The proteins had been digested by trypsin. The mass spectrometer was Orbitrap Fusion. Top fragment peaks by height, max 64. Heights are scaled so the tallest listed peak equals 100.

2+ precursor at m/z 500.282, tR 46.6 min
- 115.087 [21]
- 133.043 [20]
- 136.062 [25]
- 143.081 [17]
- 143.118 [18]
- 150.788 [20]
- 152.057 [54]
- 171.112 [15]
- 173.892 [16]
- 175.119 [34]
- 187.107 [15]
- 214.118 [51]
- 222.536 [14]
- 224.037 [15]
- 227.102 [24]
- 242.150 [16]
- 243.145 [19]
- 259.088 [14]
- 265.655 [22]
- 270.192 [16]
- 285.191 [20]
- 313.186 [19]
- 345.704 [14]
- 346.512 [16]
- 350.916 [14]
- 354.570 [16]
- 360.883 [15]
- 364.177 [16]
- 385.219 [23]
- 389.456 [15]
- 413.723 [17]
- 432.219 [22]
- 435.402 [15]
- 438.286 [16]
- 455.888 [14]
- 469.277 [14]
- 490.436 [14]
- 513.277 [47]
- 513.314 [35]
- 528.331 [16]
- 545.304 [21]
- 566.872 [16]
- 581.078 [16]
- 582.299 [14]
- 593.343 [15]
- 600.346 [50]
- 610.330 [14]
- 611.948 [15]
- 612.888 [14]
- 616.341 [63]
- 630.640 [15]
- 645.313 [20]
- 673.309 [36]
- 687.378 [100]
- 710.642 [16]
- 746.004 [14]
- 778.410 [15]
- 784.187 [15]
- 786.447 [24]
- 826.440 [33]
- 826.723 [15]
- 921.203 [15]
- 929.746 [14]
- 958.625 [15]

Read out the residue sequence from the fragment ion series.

A neutral mass of 998.549 Da follows from the precursor at m/z 500.282 with charge 2+.

The y series goes from the C-terminus, and its starting value is water plus a proton (19.018):
y1 175.119: +156.101 = R
y? 432.219: +257.100 = a gap that fits A + W, or E + Q (order open)
y? 545.304: +113.085 = L/I
y? 616.341: +71.037 = A
y? 687.378: +71.037 = A
y? 786.447: +99.069 = V
Difference between MH+ and the last y ion: 213.11 = a gap that fits G + R, or N + V (order open)

b ions: N-terminus first, starting mass one proton (1.007):
b2 143.081: +142.074 = a gap consistent with A + A
b3 214.118: +71.037 = A
b4 313.186: +99.068 = V

Result: (142.074 Da)AVAAL(257.100 Da)R, incomplete where a mass is shown. Mass does not tell L from I, so L stands for either.

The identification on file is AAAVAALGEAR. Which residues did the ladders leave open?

AA weighs 142.074, for the gap of 142.074.
GEA weighs 257.101, for the gap of 257.100.
Whole peptide: calculated 998.551 Da, measured 998.549.

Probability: 99%
Identified fragments:
mz,ion
175.119,y1
432.219,y4
545.304,y5
616.341,y6
687.378,y7
786.447,y8
143.081,b2
214.118,b3
313.186,b4
115.087,a2
285.191,a4
242.150,AAV internal